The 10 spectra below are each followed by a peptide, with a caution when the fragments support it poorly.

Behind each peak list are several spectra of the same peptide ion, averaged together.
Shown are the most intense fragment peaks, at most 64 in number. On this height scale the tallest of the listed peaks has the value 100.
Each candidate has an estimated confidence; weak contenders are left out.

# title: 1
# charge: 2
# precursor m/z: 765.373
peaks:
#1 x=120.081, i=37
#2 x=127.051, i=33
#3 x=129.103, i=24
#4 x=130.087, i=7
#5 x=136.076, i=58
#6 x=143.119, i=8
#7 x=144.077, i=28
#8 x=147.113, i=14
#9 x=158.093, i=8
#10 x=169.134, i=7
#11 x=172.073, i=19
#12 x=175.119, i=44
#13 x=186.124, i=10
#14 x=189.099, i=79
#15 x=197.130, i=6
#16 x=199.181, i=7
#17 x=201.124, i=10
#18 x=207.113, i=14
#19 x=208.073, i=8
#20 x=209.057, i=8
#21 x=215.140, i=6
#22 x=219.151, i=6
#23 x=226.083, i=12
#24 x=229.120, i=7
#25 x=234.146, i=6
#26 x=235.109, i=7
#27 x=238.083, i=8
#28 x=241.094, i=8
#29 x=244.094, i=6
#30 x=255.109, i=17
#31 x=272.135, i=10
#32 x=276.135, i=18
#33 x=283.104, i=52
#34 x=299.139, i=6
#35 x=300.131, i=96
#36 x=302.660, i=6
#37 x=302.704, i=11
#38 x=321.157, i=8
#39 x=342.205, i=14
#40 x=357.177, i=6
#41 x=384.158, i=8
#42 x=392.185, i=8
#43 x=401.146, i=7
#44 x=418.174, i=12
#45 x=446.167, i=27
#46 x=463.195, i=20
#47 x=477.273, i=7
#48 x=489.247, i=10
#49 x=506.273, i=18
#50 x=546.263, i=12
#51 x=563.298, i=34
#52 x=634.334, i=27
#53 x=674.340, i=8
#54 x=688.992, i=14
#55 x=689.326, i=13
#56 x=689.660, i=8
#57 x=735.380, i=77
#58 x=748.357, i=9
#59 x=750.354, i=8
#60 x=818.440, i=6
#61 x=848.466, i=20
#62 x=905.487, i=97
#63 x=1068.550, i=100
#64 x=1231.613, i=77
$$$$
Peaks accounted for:
y10+ 1068.55
y9+ 905.49
y7+ 735.38
y11+ 1231.61
imm(Y) 136.08
y1+ 175.12
y5+ 563.30
y6+ 634.33
y8+ 848.47
y4+ 506.27
int. AY-CO 207.11
y4-NH3+ 489.25
int. YYG 384.16
y1-NH3+ 158.09
y2-NH3+ 321.16
int. AY 235.11
int. IT-H2O 197.13
b2+ 299.14
int. IT 215.14
Shortlist:
1. [Propionyl]-NQYYGITAGPAYR (confidence 99%)
Modified residues: propionylation on the N-terminus

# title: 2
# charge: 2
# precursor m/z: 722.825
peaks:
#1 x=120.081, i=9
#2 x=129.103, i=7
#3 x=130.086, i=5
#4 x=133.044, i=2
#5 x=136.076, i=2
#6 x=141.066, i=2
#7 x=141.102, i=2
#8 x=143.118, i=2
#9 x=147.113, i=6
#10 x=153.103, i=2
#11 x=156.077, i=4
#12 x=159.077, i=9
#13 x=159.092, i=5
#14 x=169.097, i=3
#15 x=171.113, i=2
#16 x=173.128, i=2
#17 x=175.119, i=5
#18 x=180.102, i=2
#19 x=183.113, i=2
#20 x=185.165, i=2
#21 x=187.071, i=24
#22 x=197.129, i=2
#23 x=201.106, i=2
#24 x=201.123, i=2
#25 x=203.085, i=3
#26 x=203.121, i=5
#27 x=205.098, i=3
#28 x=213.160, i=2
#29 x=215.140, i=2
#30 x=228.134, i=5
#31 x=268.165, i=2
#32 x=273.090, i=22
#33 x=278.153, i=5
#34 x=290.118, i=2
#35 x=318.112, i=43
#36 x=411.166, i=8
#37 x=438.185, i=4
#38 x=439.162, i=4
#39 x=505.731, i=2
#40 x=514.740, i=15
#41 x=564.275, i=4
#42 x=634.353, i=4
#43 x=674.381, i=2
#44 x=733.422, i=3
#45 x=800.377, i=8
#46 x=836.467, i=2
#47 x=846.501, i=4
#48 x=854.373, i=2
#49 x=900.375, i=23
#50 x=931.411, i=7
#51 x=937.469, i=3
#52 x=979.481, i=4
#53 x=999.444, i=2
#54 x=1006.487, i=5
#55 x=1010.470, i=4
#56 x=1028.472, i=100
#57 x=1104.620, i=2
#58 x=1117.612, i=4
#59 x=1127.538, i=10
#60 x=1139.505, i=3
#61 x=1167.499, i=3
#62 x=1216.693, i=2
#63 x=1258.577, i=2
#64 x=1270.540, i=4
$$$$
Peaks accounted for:
y9+ 1028.47
b3+ 318.11
b2+ 187.07
y9++ 514.74
y10+ 1127.54
a2+ 159.08
y7+ 800.38
y8+ 931.41
int. GGL 228.13
y10++ 564.28
y1+ 169.10
int. AM 203.09
a3+ 290.12
int. GL 171.11
y11+ 1258.58
int. GL-CO 143.12
int. VP 197.13
imm(C(cam)) 133.04
Shortlist:
1. DAMVPMGGLLC[Carbamidomethyl]MK, carrying a sodium ion in place of a proton (+21.982 Da) at an undetermined site (confidence 99%)

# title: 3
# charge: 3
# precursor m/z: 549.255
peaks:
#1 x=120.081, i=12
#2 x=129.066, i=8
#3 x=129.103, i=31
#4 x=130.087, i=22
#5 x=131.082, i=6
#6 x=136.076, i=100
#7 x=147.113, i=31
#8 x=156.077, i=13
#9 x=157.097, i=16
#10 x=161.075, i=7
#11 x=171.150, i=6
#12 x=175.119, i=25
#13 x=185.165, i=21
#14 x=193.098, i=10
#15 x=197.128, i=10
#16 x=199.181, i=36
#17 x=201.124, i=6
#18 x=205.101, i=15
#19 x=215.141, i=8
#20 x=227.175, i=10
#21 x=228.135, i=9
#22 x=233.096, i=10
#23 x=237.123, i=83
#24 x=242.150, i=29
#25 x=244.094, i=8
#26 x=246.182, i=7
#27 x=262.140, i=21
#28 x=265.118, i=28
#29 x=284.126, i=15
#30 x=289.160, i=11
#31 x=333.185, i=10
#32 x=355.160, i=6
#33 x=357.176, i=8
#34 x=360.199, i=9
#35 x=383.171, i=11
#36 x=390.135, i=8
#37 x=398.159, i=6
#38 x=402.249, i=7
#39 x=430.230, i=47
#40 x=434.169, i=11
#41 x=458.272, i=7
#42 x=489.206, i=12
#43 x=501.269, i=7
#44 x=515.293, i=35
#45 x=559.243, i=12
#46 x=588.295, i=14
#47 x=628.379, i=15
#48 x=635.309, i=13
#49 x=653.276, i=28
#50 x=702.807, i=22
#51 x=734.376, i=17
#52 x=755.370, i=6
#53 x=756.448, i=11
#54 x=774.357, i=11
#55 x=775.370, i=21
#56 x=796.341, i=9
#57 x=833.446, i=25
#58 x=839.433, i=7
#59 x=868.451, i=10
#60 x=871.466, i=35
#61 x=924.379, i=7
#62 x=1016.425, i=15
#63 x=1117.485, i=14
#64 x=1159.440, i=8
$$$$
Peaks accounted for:
imm(Y) 136.08
y4+ 430.23
y1+ 147.11
y1-H2O+ 129.10
b3+ 242.15
y13++ 653.28
y14++ 702.81
y1-NH3+ 130.09
y2+ 262.14
y10+ 1016.43
int. PAD 284.13
y11+ 1117.49
y6+ 588.30
y11++ 559.24
y8+ 796.34
b2+ 129.07
y5+ 501.27
int. APAD 355.16
Shortlist:
1. GAIVGMTGYGESAPADK and a sodium ion in place of a proton (+21.982 Da), position not fixed by the fragments (confidence 99%)

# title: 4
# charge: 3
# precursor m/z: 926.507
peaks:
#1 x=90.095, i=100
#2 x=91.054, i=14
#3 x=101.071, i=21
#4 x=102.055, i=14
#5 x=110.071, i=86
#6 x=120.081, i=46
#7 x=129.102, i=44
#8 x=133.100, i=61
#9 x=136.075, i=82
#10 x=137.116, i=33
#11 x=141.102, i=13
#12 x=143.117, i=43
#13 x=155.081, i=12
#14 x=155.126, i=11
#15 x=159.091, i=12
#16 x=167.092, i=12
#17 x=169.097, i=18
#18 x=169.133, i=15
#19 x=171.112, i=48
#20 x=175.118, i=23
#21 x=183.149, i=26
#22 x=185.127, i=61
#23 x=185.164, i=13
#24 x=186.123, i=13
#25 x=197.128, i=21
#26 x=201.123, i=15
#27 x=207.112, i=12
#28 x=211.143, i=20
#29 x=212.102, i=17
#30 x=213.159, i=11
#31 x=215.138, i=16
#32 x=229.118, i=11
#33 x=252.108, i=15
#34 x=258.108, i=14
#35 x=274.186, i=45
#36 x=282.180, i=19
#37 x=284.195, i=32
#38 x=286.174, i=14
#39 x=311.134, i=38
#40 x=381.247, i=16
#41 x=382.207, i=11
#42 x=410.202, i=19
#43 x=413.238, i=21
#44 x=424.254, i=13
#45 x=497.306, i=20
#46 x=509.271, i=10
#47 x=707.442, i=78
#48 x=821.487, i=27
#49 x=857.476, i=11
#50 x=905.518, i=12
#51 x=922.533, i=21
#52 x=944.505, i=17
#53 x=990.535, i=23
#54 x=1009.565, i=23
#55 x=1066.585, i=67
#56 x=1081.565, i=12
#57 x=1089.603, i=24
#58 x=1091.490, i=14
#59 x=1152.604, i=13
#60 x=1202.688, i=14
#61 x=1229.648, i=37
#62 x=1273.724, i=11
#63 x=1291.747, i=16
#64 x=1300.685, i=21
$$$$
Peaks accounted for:
imm(H) 110.07
imm(Y) 136.08
b2+ 171.11
a2+ 143.12
b3+ 284.20
b11+ 1089.60
b10+ 990.54
b4+ 413.24
b12+ 1202.69
imm(E) 102.06
int. PINV 424.25
y10-H2O+ 1081.57
b13+ 1273.72
Shortlist:
1. AVLEVAGVHNVLAK[Carbamyl]AYGSTNPINVVR[Carbamyl] (confidence 90%)
Modified residues: carbamylation on K14 and carbamylation on R26

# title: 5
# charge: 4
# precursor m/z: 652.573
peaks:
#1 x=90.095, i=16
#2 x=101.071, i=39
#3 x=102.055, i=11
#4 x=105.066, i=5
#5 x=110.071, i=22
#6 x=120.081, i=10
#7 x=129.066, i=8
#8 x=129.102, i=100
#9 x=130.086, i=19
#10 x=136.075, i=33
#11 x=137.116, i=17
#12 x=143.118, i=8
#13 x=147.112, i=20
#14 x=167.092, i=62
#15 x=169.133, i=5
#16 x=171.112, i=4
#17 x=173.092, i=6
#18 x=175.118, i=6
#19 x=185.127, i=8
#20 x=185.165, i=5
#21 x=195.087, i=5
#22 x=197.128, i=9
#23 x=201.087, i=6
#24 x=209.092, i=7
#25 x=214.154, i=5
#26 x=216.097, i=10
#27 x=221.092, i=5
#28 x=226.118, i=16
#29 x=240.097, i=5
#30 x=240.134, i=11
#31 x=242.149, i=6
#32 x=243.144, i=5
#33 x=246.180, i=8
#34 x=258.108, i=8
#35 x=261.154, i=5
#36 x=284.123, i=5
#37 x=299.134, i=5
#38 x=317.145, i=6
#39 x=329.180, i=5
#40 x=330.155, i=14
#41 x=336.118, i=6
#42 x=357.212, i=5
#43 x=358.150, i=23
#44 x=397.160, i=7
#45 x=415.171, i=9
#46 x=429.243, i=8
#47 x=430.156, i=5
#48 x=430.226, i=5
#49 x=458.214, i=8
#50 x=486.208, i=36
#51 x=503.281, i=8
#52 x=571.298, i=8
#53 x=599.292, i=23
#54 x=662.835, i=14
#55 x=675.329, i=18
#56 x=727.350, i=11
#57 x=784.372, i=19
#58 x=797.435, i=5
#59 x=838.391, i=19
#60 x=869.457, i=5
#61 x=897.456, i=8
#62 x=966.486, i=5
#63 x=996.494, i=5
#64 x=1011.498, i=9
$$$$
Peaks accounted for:
y1-H2O+ 129.10
imm(Q) 101.07
imm(Y) 136.08
imm(H) 110.07
y1+ 147.11
y7+ 838.39
y1-NH3+ 130.09
y6+ 675.33
imm(E) 102.06
y4+ 503.28
y2+ 246.18
y8+ 966.49
y3-NH3+ 357.21
Shortlist:
1. [Carboxymethyl]-HYGALQGLNKAETAEKYGDEQVK (confidence 90%)
Modified residues: carboxymethylation on the N-terminus

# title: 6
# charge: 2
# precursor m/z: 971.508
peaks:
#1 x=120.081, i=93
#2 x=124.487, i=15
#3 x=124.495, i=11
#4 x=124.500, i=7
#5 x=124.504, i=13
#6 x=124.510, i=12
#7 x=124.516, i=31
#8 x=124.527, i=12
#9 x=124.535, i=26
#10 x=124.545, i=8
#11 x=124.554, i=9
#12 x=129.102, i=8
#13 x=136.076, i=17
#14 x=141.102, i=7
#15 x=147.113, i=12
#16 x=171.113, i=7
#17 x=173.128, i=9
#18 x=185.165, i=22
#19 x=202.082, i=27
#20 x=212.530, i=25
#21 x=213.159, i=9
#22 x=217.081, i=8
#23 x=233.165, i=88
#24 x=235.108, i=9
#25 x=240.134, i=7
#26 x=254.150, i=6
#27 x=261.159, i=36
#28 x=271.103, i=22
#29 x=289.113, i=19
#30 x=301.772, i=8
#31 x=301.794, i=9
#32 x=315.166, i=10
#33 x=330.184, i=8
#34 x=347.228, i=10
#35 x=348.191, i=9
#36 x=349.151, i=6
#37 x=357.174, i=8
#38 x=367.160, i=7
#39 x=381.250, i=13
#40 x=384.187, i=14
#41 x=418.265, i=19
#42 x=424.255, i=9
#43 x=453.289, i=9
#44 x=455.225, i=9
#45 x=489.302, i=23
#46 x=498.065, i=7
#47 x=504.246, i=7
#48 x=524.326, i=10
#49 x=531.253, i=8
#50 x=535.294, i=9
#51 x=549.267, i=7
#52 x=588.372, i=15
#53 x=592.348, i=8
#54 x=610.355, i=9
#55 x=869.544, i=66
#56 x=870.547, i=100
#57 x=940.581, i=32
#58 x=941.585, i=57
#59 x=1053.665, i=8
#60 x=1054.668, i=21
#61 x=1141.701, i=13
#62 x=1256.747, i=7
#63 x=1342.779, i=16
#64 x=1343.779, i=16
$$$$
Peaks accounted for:
imm(F) 120.08
y9+ 869.54
y10+ 940.58
y5+ 489.30
y4+ 418.27
imm(Y) 136.08
y6+ 588.37
int. PAIV 381.25
y1+ 147.11
y3+ 347.23
int. NSL 315.17
y11+ 1053.67
y1-H2O+ 129.10
int. APA 240.13
Shortlist:
1. PYLFS[Phospho]NSLAPAIVAASIK (confidence 40%)
2. PYLFSNS[Phospho]LAPAIVAASIK (confidence 40%)
3. PY[Phospho]LFSNSLAPAIVAASIK (confidence 5%)
The site of the modification is ambiguous.

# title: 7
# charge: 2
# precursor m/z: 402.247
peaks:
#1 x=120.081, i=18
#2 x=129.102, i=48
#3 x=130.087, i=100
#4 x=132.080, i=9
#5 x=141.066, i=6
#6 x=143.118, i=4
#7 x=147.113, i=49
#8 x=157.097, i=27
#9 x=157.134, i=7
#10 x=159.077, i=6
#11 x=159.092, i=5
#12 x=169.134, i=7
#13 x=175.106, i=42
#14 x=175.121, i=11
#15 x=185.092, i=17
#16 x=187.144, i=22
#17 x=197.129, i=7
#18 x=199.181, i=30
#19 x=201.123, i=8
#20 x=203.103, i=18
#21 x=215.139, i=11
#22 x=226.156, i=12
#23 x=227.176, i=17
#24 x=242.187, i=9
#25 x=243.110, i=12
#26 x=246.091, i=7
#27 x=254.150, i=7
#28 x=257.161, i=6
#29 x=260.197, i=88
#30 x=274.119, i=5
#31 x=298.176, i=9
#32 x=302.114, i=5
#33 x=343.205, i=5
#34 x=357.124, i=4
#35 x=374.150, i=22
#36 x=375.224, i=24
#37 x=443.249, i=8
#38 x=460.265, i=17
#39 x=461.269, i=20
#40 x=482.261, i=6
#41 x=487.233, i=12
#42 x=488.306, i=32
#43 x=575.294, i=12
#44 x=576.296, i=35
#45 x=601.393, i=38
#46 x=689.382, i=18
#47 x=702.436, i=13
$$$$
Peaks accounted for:
y1-NH3+ 130.09
y2+ 260.20
y1+ 147.11
y1-H2O+ 129.10
a2+ 175.11
y5+ 601.39
y4+ 488.31
int. LL-CO 199.18
y3+ 375.22
int. TL-CO 187.14
b2+ 203.10
int. LL 227.18
b2-H2O+ 185.09
y6+ 702.44
int. TL 215.14
y2-H2O+ 242.19
b3-H2O+ 298.18
int. TLLD 443.25
int. TL-H2O 197.13
Shortlist:
1. TTLLDLK (confidence 99%)
Modified residues: none

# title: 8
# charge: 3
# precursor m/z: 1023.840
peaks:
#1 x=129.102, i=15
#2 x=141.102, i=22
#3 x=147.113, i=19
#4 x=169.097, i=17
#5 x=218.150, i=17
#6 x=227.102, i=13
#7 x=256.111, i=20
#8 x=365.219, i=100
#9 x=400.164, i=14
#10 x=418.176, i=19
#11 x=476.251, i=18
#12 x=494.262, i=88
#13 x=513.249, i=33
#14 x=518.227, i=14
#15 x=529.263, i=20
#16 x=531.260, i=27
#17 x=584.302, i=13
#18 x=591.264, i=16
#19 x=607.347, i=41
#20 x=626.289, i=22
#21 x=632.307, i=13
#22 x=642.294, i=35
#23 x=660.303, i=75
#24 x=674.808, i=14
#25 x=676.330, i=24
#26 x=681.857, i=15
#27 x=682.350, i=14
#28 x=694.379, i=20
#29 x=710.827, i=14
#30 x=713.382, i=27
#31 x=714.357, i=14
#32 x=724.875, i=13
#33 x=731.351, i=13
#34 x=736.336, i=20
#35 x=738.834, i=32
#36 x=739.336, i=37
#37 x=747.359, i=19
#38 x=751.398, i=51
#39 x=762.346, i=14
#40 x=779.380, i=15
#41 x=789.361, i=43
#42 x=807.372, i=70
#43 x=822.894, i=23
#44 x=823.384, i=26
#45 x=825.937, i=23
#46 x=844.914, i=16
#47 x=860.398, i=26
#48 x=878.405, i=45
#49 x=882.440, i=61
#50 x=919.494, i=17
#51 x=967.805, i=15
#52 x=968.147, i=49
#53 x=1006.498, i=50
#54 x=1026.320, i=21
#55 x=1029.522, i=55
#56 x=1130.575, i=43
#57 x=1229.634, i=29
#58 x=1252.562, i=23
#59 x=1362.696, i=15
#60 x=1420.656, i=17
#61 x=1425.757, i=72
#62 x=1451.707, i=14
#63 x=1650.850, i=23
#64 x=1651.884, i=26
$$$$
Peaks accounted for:
y12+ 1425.76
y8+ 1029.52
y25+++ iso1 968.15
y9+ 1130.58
y10+ 1229.63
y12++ 713.38
y14++ 825.94
y14+ 1650.85
a2+ 141.10
y1+ 147.11
b2+ 169.10
y1-H2O+ 129.10
y25+++ 967.81
b12++ 674.81
Shortlist:
1. PAPEGATTHWYHAPQPVVTPEEEELRK (confidence 90%)
Modified residues: none

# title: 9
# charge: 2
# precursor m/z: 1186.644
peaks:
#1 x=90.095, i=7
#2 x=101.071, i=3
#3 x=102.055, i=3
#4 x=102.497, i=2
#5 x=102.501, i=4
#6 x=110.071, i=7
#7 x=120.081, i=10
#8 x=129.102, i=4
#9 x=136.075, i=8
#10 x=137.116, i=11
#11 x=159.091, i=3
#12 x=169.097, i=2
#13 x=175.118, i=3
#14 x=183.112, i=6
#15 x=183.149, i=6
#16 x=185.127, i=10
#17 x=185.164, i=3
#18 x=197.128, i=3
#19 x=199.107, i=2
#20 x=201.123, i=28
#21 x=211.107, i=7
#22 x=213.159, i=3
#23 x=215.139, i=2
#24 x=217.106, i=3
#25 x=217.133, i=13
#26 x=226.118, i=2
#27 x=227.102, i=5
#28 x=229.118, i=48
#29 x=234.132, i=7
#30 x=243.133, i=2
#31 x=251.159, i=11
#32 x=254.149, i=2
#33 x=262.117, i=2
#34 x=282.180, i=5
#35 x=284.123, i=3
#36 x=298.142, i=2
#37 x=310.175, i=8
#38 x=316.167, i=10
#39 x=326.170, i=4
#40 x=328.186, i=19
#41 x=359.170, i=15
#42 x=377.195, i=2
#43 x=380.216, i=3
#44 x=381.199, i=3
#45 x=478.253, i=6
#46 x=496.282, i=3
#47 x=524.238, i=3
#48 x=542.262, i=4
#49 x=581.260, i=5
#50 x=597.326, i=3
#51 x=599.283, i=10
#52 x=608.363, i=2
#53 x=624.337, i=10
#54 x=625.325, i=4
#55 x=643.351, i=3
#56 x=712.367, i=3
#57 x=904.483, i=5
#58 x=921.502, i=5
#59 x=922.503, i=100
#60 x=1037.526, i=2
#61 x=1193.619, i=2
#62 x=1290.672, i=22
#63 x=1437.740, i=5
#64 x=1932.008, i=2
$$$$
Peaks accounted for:
y8+ 922.50
b2+ 229.12
a2+ 201.12
y12+ 1290.67
b3+ 328.19
int. PFN 359.17
int. NK[Label:13C(6)15N(2)] 251.16
y2+ 316.17
imm(F) 120.08
y5+ 599.28
y1+ 185.13
b3-H2O+ 310.18
b2-H2O+ 211.11
y13+ 1437.74
int. PE 227.10
int. DPL 326.17
y4+ 542.26
y6+ 712.37
int. VL-CO 185.16
int. GPE 284.12
int. VL 213.16
a1+ 102.06
y11+ 1193.62
y9+ 1037.53
int. PGV 254.15
int. FN 262.12
int. PE-CO 199.11
y17+ 1932.01
Shortlist:
1. EVVLPFNK[Label:13C(6)15N(2)]FPGVDPLLGPEMR[Label:13C(6)15N(4)] (confidence 99%)
Modified residues: a heavy SILAC label on K8 and a heavy SILAC label on R21

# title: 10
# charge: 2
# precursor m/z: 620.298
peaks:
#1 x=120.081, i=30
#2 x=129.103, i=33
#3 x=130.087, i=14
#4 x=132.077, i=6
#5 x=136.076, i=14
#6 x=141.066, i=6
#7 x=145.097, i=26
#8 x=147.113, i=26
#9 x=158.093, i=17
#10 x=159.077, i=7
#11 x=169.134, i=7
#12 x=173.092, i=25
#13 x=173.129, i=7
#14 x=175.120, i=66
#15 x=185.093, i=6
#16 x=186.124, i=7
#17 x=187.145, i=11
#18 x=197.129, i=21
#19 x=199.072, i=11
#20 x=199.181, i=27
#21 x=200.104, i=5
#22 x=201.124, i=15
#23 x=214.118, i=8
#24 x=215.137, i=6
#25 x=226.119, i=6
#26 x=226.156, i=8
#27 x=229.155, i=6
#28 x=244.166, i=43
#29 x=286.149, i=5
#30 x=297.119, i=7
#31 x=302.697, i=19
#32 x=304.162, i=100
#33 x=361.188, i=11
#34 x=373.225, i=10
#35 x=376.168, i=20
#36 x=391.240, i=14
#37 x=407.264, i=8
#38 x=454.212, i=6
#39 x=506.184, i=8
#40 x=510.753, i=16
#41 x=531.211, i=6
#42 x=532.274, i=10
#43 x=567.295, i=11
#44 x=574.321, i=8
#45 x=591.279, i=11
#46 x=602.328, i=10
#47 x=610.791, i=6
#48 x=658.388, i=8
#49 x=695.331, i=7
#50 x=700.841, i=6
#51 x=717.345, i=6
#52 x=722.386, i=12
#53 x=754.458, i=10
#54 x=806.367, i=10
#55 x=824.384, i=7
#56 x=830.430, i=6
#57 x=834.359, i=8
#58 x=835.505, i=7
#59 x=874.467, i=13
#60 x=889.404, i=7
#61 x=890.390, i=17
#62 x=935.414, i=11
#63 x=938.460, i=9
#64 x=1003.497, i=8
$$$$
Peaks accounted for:
y1+ 175.12
a2+ 145.10
b2+ 173.09
y1-NH3+ 158.09
y8-CH4SO+ 874.47
y6+ 722.39
y8+ 938.46
y6-CH4SO+ 658.39
y9-CH4SO+ 1003.50
Shortlist:
1. TAESESSLM[Oxidation]LR (confidence 90%)
Modified residues: oxidation on M9

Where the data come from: Sampled organism(s): Escherichia coli. The data were collected using HCD fragmentation.